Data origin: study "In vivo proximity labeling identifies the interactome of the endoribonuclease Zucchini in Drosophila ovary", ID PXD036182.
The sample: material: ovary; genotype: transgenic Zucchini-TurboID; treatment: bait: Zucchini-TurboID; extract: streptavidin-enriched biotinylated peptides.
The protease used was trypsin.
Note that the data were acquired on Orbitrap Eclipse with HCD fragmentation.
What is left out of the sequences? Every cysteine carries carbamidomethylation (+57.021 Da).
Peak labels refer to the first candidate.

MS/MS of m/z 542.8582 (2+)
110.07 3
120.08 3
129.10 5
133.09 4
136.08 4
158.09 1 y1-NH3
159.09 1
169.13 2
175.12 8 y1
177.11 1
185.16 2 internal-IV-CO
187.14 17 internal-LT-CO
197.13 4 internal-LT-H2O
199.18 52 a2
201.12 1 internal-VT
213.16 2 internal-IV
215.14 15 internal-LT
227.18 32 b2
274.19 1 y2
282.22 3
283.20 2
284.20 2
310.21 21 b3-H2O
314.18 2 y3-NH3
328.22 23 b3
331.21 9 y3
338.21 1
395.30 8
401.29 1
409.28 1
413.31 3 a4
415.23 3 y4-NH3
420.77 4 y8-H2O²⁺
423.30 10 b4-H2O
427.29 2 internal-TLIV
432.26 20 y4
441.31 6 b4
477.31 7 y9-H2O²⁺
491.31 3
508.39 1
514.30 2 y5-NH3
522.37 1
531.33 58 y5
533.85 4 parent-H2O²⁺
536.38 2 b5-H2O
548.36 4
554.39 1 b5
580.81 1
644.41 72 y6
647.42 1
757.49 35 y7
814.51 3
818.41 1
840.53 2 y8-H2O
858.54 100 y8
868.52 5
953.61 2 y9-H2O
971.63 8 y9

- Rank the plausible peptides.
  LLTLIVTGVR
Chance of being right: 99%

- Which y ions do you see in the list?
  y1, y2, y3, y4, y5, y6, y7, y8 and y9.